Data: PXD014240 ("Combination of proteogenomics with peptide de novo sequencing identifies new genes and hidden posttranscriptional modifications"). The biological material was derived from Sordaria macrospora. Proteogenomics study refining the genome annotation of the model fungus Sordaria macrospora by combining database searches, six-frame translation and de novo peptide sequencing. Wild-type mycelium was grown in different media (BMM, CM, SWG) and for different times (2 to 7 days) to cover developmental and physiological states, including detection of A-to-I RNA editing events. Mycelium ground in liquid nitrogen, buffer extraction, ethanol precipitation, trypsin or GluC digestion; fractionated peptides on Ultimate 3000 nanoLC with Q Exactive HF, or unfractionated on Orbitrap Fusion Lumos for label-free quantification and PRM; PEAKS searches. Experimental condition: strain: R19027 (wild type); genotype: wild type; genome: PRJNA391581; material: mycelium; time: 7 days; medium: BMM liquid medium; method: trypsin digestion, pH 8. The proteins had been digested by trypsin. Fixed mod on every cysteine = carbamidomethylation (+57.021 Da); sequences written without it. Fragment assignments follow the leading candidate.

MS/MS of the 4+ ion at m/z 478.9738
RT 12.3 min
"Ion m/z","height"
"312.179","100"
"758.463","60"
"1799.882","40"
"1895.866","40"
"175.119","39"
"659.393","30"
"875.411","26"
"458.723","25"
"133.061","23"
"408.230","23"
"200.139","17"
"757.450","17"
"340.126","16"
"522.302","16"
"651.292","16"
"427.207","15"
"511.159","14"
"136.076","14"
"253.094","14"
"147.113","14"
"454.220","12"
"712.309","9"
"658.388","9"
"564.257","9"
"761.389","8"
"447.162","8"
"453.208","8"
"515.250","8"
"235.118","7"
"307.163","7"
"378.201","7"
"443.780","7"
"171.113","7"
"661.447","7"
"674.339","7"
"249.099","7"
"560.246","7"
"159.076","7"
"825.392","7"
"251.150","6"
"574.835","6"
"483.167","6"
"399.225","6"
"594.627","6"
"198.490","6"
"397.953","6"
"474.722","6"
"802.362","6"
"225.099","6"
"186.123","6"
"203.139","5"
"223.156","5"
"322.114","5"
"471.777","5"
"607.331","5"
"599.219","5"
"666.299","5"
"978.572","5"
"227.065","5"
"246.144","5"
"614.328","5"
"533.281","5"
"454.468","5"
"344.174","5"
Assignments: y1 175.12; y2 312.18; y3 427.21; y4 564.26; y5 651.29; y8^2+ 515.25; y12^2+ 761.39; y7-NH3 875.41; b2-H2O 227.07; b4-H2O 511.16; b11-H2O^2+ 666.30; precursor-NH3^4+ 474.72; internal-SHD-H2O 322.11; internal-SHD 340.13; internal-LSHD 453.21
Proposed peptide: EDM[+15.9949]HLLEHQLSHDHR
Assignment confidence: 99%
Molecular formula: C79H121N27O27S; Calculated monoisotopic mass: 1911.8646 Da; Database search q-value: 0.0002